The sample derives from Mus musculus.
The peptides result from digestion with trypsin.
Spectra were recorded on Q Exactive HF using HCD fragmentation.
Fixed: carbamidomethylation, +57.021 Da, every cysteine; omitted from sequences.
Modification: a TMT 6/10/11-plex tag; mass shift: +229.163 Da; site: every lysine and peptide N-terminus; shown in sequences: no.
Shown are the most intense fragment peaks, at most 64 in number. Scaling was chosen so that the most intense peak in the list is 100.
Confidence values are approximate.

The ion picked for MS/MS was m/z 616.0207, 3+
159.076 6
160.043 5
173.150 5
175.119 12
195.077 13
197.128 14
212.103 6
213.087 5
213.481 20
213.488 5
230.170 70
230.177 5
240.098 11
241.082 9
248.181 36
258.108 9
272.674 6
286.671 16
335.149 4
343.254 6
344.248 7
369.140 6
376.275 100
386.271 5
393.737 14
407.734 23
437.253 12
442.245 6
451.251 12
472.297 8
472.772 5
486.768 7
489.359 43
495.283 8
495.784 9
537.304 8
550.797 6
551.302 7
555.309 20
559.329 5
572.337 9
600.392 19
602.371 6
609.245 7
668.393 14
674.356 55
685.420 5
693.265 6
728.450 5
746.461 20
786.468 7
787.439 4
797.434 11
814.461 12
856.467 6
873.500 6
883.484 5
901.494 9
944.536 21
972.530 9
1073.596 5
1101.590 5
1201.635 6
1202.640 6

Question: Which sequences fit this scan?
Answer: RGELESAQEQIK
ID confidence: 99%

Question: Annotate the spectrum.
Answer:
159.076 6 int. SA
160.043 5 unknown
173.150 5 unknown
175.119 12 unknown
195.077 13 unknown
197.128 14 unknown
212.103 6 unknown
213.087 5 unknown
213.481 20 unknown
213.488 5 unknown
230.170 70 intact tag
230.177 5 unknown
240.098 11 int. QE-H2O
241.082 9 unknown
248.181 36 unknown
258.108 9 int. QE
272.674 6 unknown
286.671 16 b3++
335.149 4 unknown
343.254 6 unknown
344.248 7 unknown
369.140 6 unknown
376.275 100 y1
386.271 5 b1
393.737 14 unknown
407.734 23 b5++
437.253 12 unknown
442.245 6 b6-H2O++
451.251 12 b6++
472.297 8 unknown
472.772 5 unknown
486.768 7 b7++
489.359 43 y2
495.283 8 unknown
495.784 9 unknown
537.304 8 unknown
550.797 6 b8++
551.302 7 b8++ isotope
555.309 20 b3-NH3
559.329 5 unknown
572.337 9 b3
600.392 19 y3-NH3
602.371 6 unknown
609.245 7 unknown
668.393 14 b4-NH3
674.356 55 unknown
685.420 5 b4
693.265 6 unknown
728.450 5 y4-H2O
746.461 20 y4
786.468 7 a5
787.439 4 unknown
797.434 11 b5-NH3
814.461 12 b5
856.467 6 unknown
873.500 6 a6
883.484 5 b6-H2O
901.494 9 b6
944.536 21 a7
972.530 9 b7
1073.596 5 unknown
1101.590 5 unknown
1201.635 6 unknown
1202.640 6 unknown

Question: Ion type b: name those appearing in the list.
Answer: b1, b3, b4, b5, b6, b7 and b8.

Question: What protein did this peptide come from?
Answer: Centrosomal protein of 135 kDa (Cep135, Q6P5D4), residues 691 to 702.